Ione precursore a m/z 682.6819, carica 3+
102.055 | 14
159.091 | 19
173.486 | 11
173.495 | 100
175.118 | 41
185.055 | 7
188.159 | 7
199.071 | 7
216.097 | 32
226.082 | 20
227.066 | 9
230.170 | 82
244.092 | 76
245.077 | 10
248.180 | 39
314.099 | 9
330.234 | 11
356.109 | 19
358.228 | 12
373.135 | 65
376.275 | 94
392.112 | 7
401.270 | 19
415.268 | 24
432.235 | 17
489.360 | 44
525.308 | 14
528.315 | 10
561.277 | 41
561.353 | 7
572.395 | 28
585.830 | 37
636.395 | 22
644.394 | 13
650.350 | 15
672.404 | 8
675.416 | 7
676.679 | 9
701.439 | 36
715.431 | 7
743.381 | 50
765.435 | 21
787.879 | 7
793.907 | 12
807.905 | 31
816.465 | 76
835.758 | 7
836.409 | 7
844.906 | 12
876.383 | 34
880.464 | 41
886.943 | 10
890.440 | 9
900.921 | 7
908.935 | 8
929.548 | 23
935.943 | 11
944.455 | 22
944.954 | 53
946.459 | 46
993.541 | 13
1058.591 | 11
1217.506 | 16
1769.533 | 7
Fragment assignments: {"175.12": "y1", "432.24": "y3", "561.28": "y4", "876.38": "y7", "1217.51": "y10", "787.88": "y11^2", "844.91": "y12^2", "358.23": "b1", "415.27": "b3^2", "528.32": "b5^2", "585.83": "b6^2", "650.35": "b7^2", "743.38": "b9^2", "807.91": "b10^2", "330.23": "a1", "676.68": "precursor-H2O^3", "102.06": "immonium E", "159.09": "immonium W", "230.17": "whole tag"}
Shortlist:
- [+229.1629]-QNK[+229.1629]PEDEADEWAR - confident, 99%
Modifications: a TMT 6/10/11-plex tag on the N-terminus and a TMT 6/10/11-plex tag on K3
Bonds covered: 9 of 12
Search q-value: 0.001
Observed mass: 2045.024 Da
Cleavage: one end was not made by the enzyme

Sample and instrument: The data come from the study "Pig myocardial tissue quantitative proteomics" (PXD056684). Sample organism: Sus scrofa domesticus. Sample details: strain: Large White; material: myocardial tissue. Protease: trypsin. MS2 spectra: HCD, acquired on Orbitrap Fusion.